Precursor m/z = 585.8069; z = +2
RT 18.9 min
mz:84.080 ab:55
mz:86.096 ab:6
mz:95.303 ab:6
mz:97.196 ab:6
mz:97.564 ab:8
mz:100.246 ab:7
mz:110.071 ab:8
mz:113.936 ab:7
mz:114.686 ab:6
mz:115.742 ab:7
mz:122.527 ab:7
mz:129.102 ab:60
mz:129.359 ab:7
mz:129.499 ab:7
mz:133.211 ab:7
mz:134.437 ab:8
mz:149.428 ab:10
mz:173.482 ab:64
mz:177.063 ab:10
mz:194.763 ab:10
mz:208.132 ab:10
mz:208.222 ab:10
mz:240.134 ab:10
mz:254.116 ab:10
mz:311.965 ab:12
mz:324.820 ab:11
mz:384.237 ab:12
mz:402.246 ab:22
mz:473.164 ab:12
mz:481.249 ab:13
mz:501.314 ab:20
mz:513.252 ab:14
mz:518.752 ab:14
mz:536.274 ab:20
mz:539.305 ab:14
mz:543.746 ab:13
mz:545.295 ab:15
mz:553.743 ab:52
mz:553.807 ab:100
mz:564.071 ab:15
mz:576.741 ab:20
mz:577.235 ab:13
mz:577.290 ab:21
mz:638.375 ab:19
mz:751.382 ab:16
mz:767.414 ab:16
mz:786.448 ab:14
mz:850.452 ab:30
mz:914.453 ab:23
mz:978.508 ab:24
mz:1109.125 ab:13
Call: KQM(ox)EHVQRV, 99%
PTMs: oxidation on M3
Theoretical neutral mass: 1169.5975 Da
Intensity explained: 41%
Bonds covered: 5 of 8
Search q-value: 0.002
Observed mass: 1169.599 Da
Residues the ladder does not order: K1-Q2, Q7-V9
What each peak is:
mz:84.080 ab:55 K-NH3 immonium
mz:86.096 ab:6 ?
mz:95.303 ab:6 ?
mz:97.196 ab:6 ?
mz:97.564 ab:8 ?
mz:100.246 ab:7 ?
mz:110.071 ab:8 H immonium
mz:113.936 ab:7 ?
mz:114.686 ab:6 ?
mz:115.742 ab:7 ?
mz:122.527 ab:7 ?
mz:129.102 ab:60 ?
mz:129.359 ab:7 ?
mz:129.499 ab:7 ?
mz:133.211 ab:7 ?
mz:134.437 ab:8 ?
mz:149.428 ab:10 ?
mz:173.482 ab:64 ?
mz:177.063 ab:10 ?
mz:194.763 ab:10 ?
mz:208.132 ab:10 ?
mz:208.222 ab:10 ?
mz:240.134 ab:10 b2-NH3
mz:254.116 ab:10 ?
mz:311.965 ab:12 ?
mz:324.820 ab:11 ?
mz:384.237 ab:12 y3-H2O
mz:402.246 ab:22 y3
mz:473.164 ab:12 ?
mz:481.249 ab:13 ?
mz:501.314 ab:20 y4
mz:513.252 ab:14 ?
mz:518.752 ab:14 b8-NH3++
mz:536.274 ab:20 ?
mz:539.305 ab:14 ?
mz:543.746 ab:13 ?
mz:545.295 ab:15 ?
mz:553.743 ab:52 ?
mz:553.807 ab:100 prec-CH4SO++
mz:564.071 ab:15 ?
mz:576.741 ab:20 ?
mz:577.235 ab:13 ?
mz:577.290 ab:21 prec-NH3++
mz:638.375 ab:19 y5
mz:751.382 ab:16 ?
mz:767.414 ab:16 y6
mz:786.448 ab:14 ?
mz:850.452 ab:30 y7-CH4SO
mz:914.453 ab:23 y7
mz:978.508 ab:24 y8-CH4SO
mz:1109.125 ab:13 ?

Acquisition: Sample source (organism): Homo sapiens. Experimental condition: run type: fraction series; strain: SK-N-MC expressing HLA-A*02:01; material: cells; health: Ewing sarcoma; treatment: interferon gamma; dose: 100 IU/mL; time: 24 h; extract: HLA class I peptides (bb7.2 immunoprecipitation); fraction: 9. No protease step here; the peptides were measured undigested. How were the spectra acquired? On Orbitrap Fusion, using HCD.